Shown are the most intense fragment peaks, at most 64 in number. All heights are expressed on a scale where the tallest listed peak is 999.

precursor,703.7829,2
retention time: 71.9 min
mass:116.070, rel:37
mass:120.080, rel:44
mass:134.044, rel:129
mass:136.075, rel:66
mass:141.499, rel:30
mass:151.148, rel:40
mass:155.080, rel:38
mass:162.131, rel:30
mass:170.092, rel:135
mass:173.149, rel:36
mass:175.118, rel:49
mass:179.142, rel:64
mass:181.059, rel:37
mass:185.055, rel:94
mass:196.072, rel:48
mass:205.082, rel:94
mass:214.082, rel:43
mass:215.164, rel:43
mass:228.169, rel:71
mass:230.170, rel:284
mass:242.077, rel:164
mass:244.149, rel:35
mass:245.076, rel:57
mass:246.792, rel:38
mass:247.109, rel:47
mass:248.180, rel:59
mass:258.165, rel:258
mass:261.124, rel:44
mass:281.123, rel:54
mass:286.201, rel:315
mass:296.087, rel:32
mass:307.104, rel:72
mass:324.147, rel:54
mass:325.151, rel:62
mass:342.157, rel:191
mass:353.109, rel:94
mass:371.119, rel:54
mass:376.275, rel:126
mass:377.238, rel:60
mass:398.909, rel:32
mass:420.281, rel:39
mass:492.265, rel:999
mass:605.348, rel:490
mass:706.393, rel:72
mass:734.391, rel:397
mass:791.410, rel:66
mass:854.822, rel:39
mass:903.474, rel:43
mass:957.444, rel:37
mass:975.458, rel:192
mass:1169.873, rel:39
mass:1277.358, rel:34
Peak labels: y1 (134.044) | y2 (205.082) | b1 (377.238) | b2 (492.265) | b3 (605.348) | b4 (734.391) | b5 (791.410) | b7-H3PO4 (975.458) | a4 (706.393) | DE internal (245.076) | immonium F (120.080) | whole tag (230.170)
Best candidate: (+229.16)-FDIEGS(+79.97)DEAD (high)
PTMs: a TMT 6/10/11-plex tag on the N-terminus and phosphorylation on S6
Chemical formula: C53[13C]4H85N11[15N]O27P
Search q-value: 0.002
Source protein: Retinoblastoma-associated protein (RB1, P06400)
Observed mass: 1405.551 Da
Specificity: one end was not made by the enzyme
Stretches of unproven order: S6-E8

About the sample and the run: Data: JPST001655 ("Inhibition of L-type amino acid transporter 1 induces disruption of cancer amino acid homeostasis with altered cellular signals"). Biological source: Homo sapiens. Sample details: material: biliary tract cancer cells; strain: KKU-100; time: 15 min; extract: Fe(III)-IMAC phosphopeptide enrichment. The enzyme used for digestion was trypsin. Source instrument: Q Exactive.